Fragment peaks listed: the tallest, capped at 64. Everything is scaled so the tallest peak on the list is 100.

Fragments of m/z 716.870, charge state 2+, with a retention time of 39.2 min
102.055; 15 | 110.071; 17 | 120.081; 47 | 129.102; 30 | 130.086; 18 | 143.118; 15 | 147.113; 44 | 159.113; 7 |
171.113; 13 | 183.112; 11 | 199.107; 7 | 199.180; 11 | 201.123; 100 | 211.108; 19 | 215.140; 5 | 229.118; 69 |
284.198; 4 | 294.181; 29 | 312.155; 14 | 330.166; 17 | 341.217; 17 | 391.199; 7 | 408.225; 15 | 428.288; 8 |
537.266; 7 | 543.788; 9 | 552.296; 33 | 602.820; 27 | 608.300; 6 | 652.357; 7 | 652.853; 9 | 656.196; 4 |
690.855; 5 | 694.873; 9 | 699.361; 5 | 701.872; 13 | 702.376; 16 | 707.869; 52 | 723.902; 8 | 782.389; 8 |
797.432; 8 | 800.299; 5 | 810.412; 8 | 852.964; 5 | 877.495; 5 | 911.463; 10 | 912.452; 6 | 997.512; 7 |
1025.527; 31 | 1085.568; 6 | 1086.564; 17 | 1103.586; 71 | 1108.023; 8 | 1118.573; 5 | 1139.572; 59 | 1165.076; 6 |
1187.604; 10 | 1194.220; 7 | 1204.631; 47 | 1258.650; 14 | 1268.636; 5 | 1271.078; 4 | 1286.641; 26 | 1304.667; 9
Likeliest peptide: [Acetyl]-SVTPERIAENFK (99%)
Modifications: acetylation on the N-terminus
Theoretical neutral mass: 1431.7358 Da
Backbone bonds with an ion: 9 of 11
From protein: Aldo-keto reductase family 1 member B1 (AKR1B1, P15121)
Species: Homo sapiens
What each peak is: y1 = 147.113 | y2 = 294.181 | y3 = 408.225 | y4 = 537.266 | y5 = 608.300 | y7 = 877.495 | y9 = 1103.586 | y9^2 = 552.296 | y10 = 1204.631 | y10^2 = 602.820 | y11^2 = 652.357 | b2 = 229.118 | b3 = 330.166 | b9 = 1025.527 | b10 = 1139.572 | b11 = 1286.641 | y1-H2O = 129.102 | y1-NH3 = 130.086 | y3-NH3 = 391.199 | y9-H2O = 1085.568 | y9-NH3 = 1086.564 | y9-NH3^2 = 543.788 | y10-NH3 = 1187.604 | b2-H2O = 211.108 | b3-H2O = 312.155 | b11-H2O = 1268.636 | a1 = 102.055 | a2 = 201.123 | a11 = 1258.650 | precursor-H2O^2 = 707.869 | int(TP-CO) = 171.113 | int(TP) = 199.107 | immonium F = 120.081 | y11^2+i = 652.853

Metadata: The sample under study is from Homo sapiens. The protease here was trypsin. Method used for fragmentation: HCD.